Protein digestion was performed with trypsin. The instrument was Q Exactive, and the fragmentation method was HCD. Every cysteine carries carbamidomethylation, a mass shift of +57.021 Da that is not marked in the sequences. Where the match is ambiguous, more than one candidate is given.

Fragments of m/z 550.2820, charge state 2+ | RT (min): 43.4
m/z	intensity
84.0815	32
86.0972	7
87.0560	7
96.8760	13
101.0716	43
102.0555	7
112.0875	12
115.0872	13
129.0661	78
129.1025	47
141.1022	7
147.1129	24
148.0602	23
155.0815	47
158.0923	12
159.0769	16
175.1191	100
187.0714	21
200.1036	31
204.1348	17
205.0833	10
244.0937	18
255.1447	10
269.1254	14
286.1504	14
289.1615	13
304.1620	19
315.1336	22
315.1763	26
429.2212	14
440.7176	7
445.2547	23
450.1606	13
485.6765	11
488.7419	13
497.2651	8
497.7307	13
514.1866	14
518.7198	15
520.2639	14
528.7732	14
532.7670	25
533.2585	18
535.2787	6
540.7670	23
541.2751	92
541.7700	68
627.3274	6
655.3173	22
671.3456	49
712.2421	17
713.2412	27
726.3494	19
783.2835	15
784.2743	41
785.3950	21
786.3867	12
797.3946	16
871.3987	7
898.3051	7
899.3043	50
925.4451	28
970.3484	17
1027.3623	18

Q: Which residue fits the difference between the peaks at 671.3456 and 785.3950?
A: For a gap of 114.0494, the match is asparagine (N), with residue mass 114.0429.

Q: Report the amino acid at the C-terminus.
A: Arginine (R).

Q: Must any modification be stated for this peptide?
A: None.

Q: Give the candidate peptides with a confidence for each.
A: ASRNPEAAQR (prob. 90%)

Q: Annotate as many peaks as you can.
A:
87.0560,Imm-N
101.0716,Imm-Q
102.0555,Imm-E
112.0875,Imm-R-NH3
158.0923,y1-NH3
159.0769,b2
175.1191,y1
286.1504,y2-NH3
315.1763,b3
429.2212,b4
445.2547,y4
541.2751,precursor-H2O++
541.7700,precursor-NH3++
655.3173,b6
671.3456,y6
726.3494,b7
785.3950,y7
797.3946,b8
925.4451,b9

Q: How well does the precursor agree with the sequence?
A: A theoretical m/z of 550.2838 puts the error at -3.2 ppm.

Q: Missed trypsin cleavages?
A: Yes: after R3 (1 in all).

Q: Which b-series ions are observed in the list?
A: b2, b3, b4, b6, b7, b8 and b9.